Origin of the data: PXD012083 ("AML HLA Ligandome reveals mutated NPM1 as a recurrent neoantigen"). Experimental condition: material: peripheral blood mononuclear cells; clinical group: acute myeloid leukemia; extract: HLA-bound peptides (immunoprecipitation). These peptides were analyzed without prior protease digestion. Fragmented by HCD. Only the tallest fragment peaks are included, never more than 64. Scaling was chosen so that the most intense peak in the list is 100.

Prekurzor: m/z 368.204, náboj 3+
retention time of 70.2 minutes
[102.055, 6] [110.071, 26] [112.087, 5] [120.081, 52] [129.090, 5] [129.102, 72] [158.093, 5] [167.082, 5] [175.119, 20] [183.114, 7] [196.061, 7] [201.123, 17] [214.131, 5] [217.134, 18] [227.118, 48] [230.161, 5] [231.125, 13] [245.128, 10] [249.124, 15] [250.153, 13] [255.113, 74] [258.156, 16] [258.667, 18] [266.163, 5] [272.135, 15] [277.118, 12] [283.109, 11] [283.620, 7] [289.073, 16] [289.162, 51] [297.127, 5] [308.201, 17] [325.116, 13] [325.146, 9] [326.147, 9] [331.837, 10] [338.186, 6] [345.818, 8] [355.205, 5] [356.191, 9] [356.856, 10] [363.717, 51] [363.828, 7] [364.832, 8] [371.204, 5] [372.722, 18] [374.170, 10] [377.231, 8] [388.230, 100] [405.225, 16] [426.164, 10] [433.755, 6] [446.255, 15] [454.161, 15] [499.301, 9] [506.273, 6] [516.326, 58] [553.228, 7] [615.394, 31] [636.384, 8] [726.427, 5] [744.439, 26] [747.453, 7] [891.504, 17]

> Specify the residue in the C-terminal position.
R, arginine.

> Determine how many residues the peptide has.
Its length is 9 residues.

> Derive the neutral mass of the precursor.
Neutral mass: 1101.590 Da; formula: (m/z − 1.00728) × 3.

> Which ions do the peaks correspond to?
102.055 immonium E, 112.087 immonium R-NH3, 120.081 immonium F, 158.093 y1-NH3, 175.119 y1, 217.134 int PF-CO, 245.128 int PF, 249.124 int FE-CO, 250.153 y4-NH3^2, 258.667 y4^2, 272.135 y2-NH3, 277.118 int FE, 289.162 y2, 308.201 y5^2, 363.717 y6-H2O^2, 371.204 y3-NH3, 372.722 y6^2, 374.170 int PFE, 388.230 y3, 446.255 y7^2, 499.301 y4-NH3, 516.326 y4, 615.394 y5, 726.427 y6-H2O, 744.439 y6, 891.504 y7

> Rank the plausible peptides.
NPFEVKVNR
Probability: 99%

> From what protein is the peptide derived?
Nucleolar protein 14 (NOP14, P78316), residues 30 to 38.

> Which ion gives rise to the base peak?
That peak, m/z 388.230, is y3: the last 3 residues (VNR), charge 1+.

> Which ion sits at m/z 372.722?
The ion at m/z 372.722 is y6^2, corresponding to the last 6 residues (EVKVNR), charge 2+.

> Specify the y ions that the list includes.
y1, y2, y3, y4, y5, y6 and y7.